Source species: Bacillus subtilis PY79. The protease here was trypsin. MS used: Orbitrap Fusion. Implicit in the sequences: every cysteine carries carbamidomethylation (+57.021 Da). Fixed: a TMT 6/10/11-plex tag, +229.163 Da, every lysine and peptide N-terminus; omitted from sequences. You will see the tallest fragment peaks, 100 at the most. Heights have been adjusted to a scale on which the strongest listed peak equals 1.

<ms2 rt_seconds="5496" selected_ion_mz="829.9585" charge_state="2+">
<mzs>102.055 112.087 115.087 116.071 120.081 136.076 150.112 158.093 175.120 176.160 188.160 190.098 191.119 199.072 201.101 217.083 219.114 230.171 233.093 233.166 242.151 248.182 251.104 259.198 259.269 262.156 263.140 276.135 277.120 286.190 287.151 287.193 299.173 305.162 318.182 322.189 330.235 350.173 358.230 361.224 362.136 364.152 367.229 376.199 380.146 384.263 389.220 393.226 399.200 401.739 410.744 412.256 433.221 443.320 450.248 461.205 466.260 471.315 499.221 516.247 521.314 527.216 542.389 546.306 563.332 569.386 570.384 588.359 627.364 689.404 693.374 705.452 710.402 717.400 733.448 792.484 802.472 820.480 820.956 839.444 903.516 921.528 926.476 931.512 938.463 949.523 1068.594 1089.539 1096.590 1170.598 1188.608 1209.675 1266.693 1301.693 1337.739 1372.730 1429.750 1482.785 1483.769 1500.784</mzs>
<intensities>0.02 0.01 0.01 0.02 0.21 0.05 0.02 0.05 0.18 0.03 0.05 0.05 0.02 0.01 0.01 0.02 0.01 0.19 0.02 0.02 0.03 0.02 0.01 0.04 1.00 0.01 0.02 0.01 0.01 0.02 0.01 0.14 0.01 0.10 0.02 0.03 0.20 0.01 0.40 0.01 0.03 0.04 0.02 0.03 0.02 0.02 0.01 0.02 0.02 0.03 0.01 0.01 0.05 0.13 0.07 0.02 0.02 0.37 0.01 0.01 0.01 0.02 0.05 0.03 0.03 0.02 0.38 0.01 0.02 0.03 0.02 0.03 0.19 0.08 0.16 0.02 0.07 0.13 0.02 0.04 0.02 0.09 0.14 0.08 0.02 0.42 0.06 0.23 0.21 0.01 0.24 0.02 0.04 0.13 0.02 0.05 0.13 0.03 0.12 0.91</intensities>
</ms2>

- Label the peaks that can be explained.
  - y1+ +R, 175.120
- y2+ +F, 322.189
- y3+ +A, 393.226
- y4+ +G, 450.248
- y5+ +I, 563.332
- y6+ +F, 710.402
- y7+ +E, 839.444
- y8+ +S, 926.476
- y9+ +Y, 1089.539
- y10+ +V, 1188.608
- y11+ +I, 1301.693
- y12+ +A, 1372.730
- b1+ +G, 287.193
- b2+ +A, 358.230
- b3+ +I, 471.315
- b4+ +V, 570.384
- b5+ +Y, 733.448
- b6+ +S, 820.480
- b7+ +E, 949.523
- b8+ +F, 1096.590
- b9+ +I, 1209.675
- b10+ +G, 1266.693
- b11+ +A, 1337.739
- y1-NH3+, 158.093
- y2-NH3+, 305.162
- y3-NH3+, 376.199
- y4-NH3+, 433.221
- y5-NH3+, 546.306
- y6-NH3+, 693.374
- y10-H2O+, 1170.598
- b6-H2O+, 802.472
- b7-H2O+, 931.512
- a1+, 259.198
- a2+, 330.235
- a3+, 443.320
- a4+, 542.389
- a5+, 705.452
- a6+, 792.484
- a7+, 921.528
- a8+, 1068.594
- precursor-H2O++, 820.956
- internal AF-CO, 191.119
- internal SE-H2O, 199.072
- internal SE, 217.083
- internal AF, 219.114
- internal YS-H2O, 233.093
- internal IGA, 242.151
- internal YS, 251.104
- internal VY, 263.140
- internal GAF, 276.135
- internal EF, 277.120
- internal FIG, 318.182
- internal VYS, 350.173
- internal YSE-H2O, 362.136
- internal SEF, 364.152
- internal YSE, 380.146
- internal FIGA, 389.220
- internal YSEF, 527.216
- E immonium, 102.055
- R-NH3 immonium, 112.087
- F immonium, 120.081
- Y immonium, 136.076
- intact tag, 230.171

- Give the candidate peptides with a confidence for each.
  1. GAIVYSEFIGAFR | 0.99

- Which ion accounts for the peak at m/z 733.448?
  The signal at m/z 733.448 corresponds to b5+, namely the first 5 residues (GAIVY), charge 1+.

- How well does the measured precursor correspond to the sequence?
  Using the theoretical m/z of 829.9588, one obtains an error of -0.4 ppm.